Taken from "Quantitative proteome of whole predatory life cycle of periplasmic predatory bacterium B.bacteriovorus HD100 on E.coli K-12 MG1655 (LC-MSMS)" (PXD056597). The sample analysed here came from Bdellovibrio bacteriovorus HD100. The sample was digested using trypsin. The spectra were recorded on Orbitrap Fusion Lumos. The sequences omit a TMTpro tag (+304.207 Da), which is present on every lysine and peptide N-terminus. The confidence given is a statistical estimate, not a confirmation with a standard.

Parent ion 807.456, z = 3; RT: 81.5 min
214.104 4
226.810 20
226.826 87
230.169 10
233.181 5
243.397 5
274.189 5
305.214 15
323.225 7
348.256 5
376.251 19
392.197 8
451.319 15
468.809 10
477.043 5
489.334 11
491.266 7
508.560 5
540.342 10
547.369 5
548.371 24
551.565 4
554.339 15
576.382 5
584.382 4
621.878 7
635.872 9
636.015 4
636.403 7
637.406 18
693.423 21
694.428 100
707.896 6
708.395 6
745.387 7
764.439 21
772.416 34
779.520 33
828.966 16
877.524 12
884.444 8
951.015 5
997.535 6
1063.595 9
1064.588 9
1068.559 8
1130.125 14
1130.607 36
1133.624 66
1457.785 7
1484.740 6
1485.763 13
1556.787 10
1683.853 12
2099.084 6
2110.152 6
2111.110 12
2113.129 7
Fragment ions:
274.189	y2
305.214	cleaved tag
468.809	b4++
554.339	b6++
635.872	b7++
707.896	b9++
708.395	b9++ isotope
764.439	y6
772.416	b10++
828.966	b11++
877.524	y7
951.015	b13++
1063.595	y9
1484.740	y13
1683.853	y16
Peptide call: KGAAGNYSGEIPFFVVR
Assignment confidence: 0.99
Runners-up: none
PTMs: only the fixed ones
Theoretical neutral mass: 2419.3509 Da
Protein's organism: Bdellovibrio bacteriovorus